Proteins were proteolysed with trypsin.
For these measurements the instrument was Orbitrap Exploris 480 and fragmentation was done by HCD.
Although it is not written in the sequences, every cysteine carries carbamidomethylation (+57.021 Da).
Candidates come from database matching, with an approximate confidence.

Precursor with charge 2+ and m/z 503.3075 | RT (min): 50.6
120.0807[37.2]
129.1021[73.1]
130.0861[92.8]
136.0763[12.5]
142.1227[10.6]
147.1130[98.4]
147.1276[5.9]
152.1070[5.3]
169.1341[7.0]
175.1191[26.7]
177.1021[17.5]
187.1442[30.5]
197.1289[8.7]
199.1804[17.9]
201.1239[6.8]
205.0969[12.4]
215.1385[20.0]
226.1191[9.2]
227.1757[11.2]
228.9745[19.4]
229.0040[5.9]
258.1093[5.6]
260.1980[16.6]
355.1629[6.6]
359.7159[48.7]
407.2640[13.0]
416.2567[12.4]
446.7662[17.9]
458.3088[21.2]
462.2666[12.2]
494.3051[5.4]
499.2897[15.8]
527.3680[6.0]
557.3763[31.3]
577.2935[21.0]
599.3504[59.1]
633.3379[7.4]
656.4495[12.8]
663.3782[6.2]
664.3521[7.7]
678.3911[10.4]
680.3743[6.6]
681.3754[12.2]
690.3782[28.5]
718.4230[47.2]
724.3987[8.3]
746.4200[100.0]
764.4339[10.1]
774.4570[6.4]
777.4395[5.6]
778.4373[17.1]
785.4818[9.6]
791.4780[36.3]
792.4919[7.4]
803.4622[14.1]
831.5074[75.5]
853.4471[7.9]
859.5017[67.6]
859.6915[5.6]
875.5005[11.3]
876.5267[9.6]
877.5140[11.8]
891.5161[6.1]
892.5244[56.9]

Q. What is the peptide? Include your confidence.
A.
#1 LTIRDFLK - 0.99

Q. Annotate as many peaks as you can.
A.
mz,ion
746.4200,b_6
147.1130,y_1
130.0861,y_1-17
831.5074,a_7
129.1021,y_1-18
859.5017,b_7
599.3504,b_5
892.5244,y_7
718.4230,a_6
120.0807,immonium F
791.4780,y_6
187.1442,a_2
215.1385,b_2
446.7662,y_7^2
260.1980,y_2
407.2640,y_3
875.5005,y_7-17
678.3911,y_5
197.1289,b_2-18
774.4570,y_6-17
494.3051,parent-18^2

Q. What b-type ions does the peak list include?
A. b2, b5, b6 and b7.